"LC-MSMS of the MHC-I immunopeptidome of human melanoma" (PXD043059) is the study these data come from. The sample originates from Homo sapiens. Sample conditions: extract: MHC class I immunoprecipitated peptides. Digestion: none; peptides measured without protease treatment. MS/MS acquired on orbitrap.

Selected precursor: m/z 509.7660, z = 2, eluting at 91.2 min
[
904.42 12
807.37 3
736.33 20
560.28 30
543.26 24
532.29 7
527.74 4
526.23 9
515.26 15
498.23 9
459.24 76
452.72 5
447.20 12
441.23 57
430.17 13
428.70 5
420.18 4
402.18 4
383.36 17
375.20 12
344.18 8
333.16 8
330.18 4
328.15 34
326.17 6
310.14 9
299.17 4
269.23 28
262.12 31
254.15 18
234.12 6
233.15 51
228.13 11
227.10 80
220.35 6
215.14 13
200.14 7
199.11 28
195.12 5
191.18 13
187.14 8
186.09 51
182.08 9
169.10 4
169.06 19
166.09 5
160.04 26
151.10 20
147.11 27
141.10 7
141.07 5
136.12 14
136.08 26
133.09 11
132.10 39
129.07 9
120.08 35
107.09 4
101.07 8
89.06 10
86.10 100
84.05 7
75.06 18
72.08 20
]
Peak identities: 84.05 [imm. E-H2O] | 86.10 [imm. L/I] | 101.07 [imm. Q] | 120.08 [imm. F] | 132.10 [y1] | 169.06 [b2-NH3] | 186.09 [b2] | 199.11 [int PE-CO] | 200.14 [int NI-CO] | 215.14 [y2-H2O] | 227.10 [int PE] | 228.13 [int NI] | 233.15 [y2] | 234.12 [int FN-CO] | 262.12 [int FN] | 310.14 [int PET-H2O] | 328.15 [int PET] | 333.16 [b3] | 344.18 [y3-H2O] | 375.20 [int FNI] | 430.17 [b4-NH3] | 441.23 [y4-H2O] | 447.20 [b4] | 459.24 [y4] | 532.29 [a5] | 543.26 [b5-NH3] | 560.28 [b5]
Peptide call: GQFNIPETL (0.99)
Molecular formula: C46H71N11O15
Monoisotopic mass: 1017.5131 Da
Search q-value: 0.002
Species: Homo sapiens
Observed mass: 1017.517 Da
Stretches of unproven order: G1-Q2, P6-E7